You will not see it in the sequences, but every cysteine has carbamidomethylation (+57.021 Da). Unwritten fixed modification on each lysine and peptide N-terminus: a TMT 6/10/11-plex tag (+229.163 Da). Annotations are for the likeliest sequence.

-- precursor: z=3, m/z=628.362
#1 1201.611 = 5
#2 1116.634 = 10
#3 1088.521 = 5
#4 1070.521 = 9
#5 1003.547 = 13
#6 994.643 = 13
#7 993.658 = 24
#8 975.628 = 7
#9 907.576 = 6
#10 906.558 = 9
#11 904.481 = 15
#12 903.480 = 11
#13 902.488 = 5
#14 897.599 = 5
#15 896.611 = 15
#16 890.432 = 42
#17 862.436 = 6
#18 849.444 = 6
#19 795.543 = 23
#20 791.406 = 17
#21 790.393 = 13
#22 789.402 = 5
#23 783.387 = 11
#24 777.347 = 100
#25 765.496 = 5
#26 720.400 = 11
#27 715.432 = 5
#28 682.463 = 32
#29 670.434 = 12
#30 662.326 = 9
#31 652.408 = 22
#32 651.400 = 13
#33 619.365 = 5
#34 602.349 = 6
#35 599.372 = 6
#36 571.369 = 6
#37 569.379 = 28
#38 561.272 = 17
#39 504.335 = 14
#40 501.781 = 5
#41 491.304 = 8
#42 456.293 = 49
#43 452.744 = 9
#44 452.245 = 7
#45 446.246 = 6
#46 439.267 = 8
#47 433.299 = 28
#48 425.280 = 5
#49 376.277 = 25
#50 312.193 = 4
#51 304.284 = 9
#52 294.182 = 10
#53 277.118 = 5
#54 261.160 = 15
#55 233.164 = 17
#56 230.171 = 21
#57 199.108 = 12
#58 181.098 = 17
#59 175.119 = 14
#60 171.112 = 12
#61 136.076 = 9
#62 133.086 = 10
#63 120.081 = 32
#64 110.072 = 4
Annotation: 171.112: internal PT-CO, 175.119: y1, 181.098: internal PT-H2O, 199.108: internal PT, 230.171: tag ion, 294.182: internal IPT-H2O, 312.193: internal IPT, 439.267: y4-NH3, 446.246: b2, 456.293: y4, 561.272: b3, 569.379: y5, 662.326: b4, 682.463: y6, 777.347: b5, 795.543: y7, 862.436: a6, 890.432: b6, 975.628: y9-H2O, 993.658: y9, 1070.521: b8-H2O, 1088.521: b8, 1201.611: b9
Suggested sequence: SEN[+0.9840]TDIPTLLIPAIR, probability 0.99
Formula: C81[13C]4H144N19[15N]O27; Calculated monoisotopic mass: 1882.0614 Da; Cleavages seen: 10 of 14; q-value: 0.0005; Protein match: Heparan sulfate proteoglycan 2 (Hspg2, F1LTJ5); Location: 2017-2031; Species: Rattus norvegicus; Neutral mass: 1882.064 Da; Order not fixed by the main ion series: S1-E2, P7-T8, P12-I14

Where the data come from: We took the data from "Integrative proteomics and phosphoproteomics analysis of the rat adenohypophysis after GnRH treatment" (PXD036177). The sample under study is from Rattus norvegicus. Recorded for this sample: material: adenohypophysis; multiplexed conditions: negative control and GnRH (gonadorelin) treated. For digestion, trypsin was used. Mass spectrometer: Q Exactive HF. Fragmentation method: HCD.